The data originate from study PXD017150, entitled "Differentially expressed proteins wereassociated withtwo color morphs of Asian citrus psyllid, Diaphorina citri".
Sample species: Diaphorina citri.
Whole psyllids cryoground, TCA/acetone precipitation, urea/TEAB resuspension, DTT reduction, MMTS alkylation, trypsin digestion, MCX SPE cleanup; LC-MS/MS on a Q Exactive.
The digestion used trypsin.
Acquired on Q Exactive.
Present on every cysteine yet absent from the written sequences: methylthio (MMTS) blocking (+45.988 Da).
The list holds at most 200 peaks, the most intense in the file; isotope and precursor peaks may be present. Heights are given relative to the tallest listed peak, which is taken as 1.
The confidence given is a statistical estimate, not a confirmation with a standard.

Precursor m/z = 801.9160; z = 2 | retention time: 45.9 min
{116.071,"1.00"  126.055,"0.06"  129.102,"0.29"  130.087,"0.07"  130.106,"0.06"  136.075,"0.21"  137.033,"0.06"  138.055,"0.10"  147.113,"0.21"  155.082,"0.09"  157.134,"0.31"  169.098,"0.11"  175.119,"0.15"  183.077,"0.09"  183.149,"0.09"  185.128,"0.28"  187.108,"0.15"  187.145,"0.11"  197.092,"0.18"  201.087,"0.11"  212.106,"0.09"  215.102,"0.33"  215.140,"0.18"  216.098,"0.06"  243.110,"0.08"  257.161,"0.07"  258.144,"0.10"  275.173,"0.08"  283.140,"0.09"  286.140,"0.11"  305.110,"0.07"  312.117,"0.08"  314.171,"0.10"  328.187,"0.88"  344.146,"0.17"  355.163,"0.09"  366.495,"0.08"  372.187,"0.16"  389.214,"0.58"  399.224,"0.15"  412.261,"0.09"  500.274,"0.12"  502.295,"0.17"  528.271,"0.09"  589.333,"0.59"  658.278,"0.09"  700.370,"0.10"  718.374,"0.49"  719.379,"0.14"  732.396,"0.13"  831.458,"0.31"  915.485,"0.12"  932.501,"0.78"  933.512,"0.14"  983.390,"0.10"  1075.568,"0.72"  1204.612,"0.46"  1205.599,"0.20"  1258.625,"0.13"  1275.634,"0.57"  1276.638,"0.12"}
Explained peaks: 147.113 is y1 +K; 275.173 is y2 +Q; 389.214 is y3 +N; 502.295 is y4 +L; 589.333 is y5 +S; 718.374 is y6 +E; 831.458 is y7 +I; 932.501 is y8 +T; 1075.568 is y9 +E(+14.02); 1204.612 is y10 +E; 1275.634 is y11 +A; 185.128 is b2 +LA; 328.187 is b3 +E(+14.02); 399.224 is b4 +A; 528.271 is b5 +E; 129.102 is y1-H2O; 130.087 is y1-NH3; 257.161 is y2-H2O; 258.144 is y2-NH3; 372.187 is y3-NH3; 700.370 is y6-H2O; 915.485 is y8-NH3; 1258.625 is y11-NH3; 157.134 is a2; 500.274 is a5; 183.077 is int. AE-H2O; 187.108 is int. AE(+14.02)-CO; 187.145 is int. TI-CO; 197.092 is int. AE(+14.02)-H2O; 201.087 is int. AE; 215.102 is int. AE(+14.02); 215.140 is int. TI; 243.110 is int. NQ; 286.140 is int. AE(+14.02)A; 344.146 is int. E(+14.02)AE; 130.106 is y1-H2O isotope; 719.379 is y6 isotope; 933.512 is y8 isotope; 1276.638 is y11 isotope
Candidate: LAE(+14.02)AEE(+14.02)TIESLNQK - strong
PTMs: methylation on E3 and methylation on E6
Formula: C68H115N17O27
Share of listed intensity explained: 76%
Cleavages seen: 12 of 13
Order not fixed by the main ion series: L1-A2